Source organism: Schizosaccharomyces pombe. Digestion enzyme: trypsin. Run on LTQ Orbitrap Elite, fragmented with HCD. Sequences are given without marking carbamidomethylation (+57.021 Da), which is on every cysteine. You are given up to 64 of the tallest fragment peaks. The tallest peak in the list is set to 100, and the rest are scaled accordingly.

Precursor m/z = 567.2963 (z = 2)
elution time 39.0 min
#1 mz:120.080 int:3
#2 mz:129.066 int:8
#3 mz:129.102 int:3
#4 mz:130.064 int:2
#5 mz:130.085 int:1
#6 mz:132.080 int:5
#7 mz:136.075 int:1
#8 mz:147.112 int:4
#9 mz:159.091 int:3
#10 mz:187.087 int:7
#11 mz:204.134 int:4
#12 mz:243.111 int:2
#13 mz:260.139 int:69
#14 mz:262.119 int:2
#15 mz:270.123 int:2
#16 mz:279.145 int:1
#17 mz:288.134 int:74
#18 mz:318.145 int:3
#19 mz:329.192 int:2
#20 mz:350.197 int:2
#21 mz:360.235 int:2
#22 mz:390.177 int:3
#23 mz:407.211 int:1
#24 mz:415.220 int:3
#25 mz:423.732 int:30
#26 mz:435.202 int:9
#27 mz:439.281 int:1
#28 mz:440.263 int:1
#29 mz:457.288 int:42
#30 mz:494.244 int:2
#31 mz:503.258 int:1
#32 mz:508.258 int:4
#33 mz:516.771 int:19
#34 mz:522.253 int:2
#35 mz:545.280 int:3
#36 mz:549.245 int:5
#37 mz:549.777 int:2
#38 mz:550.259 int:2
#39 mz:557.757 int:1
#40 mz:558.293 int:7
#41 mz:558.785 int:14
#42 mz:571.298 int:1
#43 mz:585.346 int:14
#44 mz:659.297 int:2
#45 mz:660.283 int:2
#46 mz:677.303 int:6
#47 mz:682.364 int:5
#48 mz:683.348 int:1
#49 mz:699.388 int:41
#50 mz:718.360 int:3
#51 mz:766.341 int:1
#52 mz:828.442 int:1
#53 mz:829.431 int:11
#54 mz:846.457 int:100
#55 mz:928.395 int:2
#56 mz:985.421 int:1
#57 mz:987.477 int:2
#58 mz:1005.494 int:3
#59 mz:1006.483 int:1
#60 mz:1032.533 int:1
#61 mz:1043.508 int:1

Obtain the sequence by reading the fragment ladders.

The neutral mass is 1132.578 Da for the 2+ precursor at m/z 567.2963.

y series read C-terminus first; origin at water plus a proton (19.018):
y1 147.112: +128.094 = K
y3 360.235: +213.123 = possibly G + R, or N + V (order not shown)
y4 457.288: +97.053 = P
y5 585.346: +128.058 = Q
y6 699.388: +114.042 = N
y7 846.457: +147.069 = F
y8 1032.533: +186.076 = W
Remainder from the last y ion to MH+: 101.05 = T

b series read N-terminus first; origin at a proton (1.007):
b2 288.134: +287.127 = possibly M + R, or T + W (order not shown)
b3 435.202: +147.068 = F
b4 549.245: +114.043 = N
b5 677.303: +128.058 = Q
b ion 987.477: +310.174 = a stretch of undetermined residues
How far from the last b ion to MH+ minus water? 128.10 = K

So far the sequence reads TWFNQP{213.123}K, with masses in place of the unread parts.

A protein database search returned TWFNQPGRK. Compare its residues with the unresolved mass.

Gap 213.123 -> GR (213.123)
Peptide mass: 1132.578 Da (calculated).

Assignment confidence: almost certain
Annotation:
| m/z | ion |
|---|---|
| 120.080 | immonium F |
| 129.102 | y1-18 |
| 130.085 | y1-17 |
| 147.112 | y1 |
| 159.091 | immonium W |
| 260.139 | a2 |
| 262.119 | int FN |
| 270.123 | b2-18 |
| 288.134 | b2 |
| 350.197 | y6^2+ |
| 360.235 | y3 |
| 390.177 | int FNQ |
| 407.211 | a3 |
| 415.220 | y7-17^2+ |
| 423.732 | y7^2+ |
| 435.202 | b3 |
| 440.263 | y4-17 |
| 457.288 | y4 |
| 494.244 | b8^2+ |
| 508.258 | y8-17^2+ |
| 516.771 | y8^2+ |
| 549.245 | b4 |
| 558.293 | prec-18^2+ |
| 558.785 | prec-17^2+ |
| 585.346 | y5 |
| 659.297 | b5-18 |
| 660.283 | b5-17 |
| 677.303 | b5 |
| 682.364 | y6-17 |
| 699.388 | y6 |
| 829.431 | y7-17 |
| 846.457 | y7 |
| 987.477 | b8 |
| 1032.533 | y8 |